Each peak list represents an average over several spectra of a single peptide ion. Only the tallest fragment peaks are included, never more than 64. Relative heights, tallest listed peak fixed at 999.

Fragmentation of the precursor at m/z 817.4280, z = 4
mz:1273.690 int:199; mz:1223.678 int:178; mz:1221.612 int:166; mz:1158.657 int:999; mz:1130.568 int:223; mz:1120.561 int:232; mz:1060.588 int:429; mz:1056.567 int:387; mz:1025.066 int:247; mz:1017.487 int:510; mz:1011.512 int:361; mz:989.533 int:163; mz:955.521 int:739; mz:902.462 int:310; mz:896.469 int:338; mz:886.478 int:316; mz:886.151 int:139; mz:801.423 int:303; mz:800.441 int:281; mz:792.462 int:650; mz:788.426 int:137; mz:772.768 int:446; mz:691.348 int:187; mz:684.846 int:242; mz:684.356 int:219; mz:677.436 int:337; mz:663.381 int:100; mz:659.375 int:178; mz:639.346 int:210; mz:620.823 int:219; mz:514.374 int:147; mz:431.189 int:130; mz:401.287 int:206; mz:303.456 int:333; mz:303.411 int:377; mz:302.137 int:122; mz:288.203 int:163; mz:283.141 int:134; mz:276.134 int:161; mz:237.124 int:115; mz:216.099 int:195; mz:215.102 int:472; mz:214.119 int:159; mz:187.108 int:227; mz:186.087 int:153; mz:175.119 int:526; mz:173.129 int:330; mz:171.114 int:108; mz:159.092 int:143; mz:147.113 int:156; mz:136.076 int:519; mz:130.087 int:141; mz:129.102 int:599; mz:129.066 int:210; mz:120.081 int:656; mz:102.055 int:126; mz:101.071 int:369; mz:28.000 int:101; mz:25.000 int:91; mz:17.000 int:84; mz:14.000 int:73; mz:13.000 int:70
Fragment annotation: 175.119 (y1 +R) | 639.346 (y5) | 896.469 (y8 +GTV) | 1011.512 (y9 +D) | 989.533 (y18(2+)) | 1025.066 (y19(2+) +A) | 1060.588 (y20(2+) +A) | 1158.657 (y22(2+) +PV) | 772.768 (y22(3+)) | 1273.690 (y24(2+) +TE) | 215.102 (b2 +VD) | 302.137 (b3 +S) | 187.108 (a2) | 101.071 (imm. Q) | 102.055 (imm. E) | 120.081 (imm. F) | 136.076 (imm. Y)
Best candidate: VDSSGFQTEPVAADGKLLIQAKDGTVYSITR (90%)
Elemental formula: C143H232N38O49
Theoretical neutral mass: 3265.6830 Da
Matched intensity: 38%
Protein's organism: Escherichia coli
Order not shown by the fragments: V1-D2, S4-Q7, T8-E9, P10-V11, D14-K22, G24-V26, Y27-T30

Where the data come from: The sample was prepared from Escherichia coli. Which fragmentation method? HCD.